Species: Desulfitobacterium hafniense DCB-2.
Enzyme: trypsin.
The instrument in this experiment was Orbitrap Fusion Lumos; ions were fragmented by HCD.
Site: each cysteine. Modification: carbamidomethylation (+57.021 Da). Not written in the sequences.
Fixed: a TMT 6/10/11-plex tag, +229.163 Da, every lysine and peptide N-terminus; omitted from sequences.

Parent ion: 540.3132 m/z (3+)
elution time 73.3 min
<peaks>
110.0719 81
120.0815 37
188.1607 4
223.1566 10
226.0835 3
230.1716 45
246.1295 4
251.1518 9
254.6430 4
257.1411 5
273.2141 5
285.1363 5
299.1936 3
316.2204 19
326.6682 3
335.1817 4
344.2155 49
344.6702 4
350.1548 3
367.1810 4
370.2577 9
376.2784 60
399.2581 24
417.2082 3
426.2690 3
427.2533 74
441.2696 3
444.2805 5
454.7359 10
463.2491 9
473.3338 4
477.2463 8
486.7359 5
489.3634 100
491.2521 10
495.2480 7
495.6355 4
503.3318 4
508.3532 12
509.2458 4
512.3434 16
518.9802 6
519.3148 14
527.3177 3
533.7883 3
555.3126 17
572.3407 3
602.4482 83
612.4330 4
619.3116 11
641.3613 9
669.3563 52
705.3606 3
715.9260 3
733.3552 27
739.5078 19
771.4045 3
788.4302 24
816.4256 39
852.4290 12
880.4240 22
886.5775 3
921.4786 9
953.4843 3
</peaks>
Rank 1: NM(ox)QNFHLLK
Confidence: secure
Modifications: oxidation on M2
Chemical formula: C67[13C]8H121N17[15N]2O18S
Monoisotopic mass: 1617.9067 Da
Explained intensity: 78%
Bond coverage: 8 of 8
From protein: Phospho-2-dehydro-3-deoxyheptonate aldolase (Dhaf_1152, B8G0Z6)
Residues: 119-127
Neutral mass: 1617.918 Da
Stretches of unproven order: none
Labelled peaks:
376.2784: y1 +K
489.3634: y2 +L
602.4482: y3 +L
739.5078: y4 +H
370.2577: y4++
886.5775: y5 +F
344.2155: b1 +N
491.2521: b2 +M(ox)
619.3116: b3 +Q
733.3552: b4 +N
880.4240: b5 +F
509.2458: b6++ +H
427.2533: b2-CH4SO
555.3126: b3-CH4SO
669.3563: b4-CH4SO
816.4256: b5-CH4SO
953.4843: b6-CH4SO
316.2204: a1
705.3606: a4
852.4290: a5
518.9802: prec-CH4SO+++
223.1566: int(HL-CO)
251.1518: int(HL)
257.1411: int(FH-CO)
285.1363: int(FH)
110.0719: imm(H)
120.0815: imm(F)
230.1716: intact tag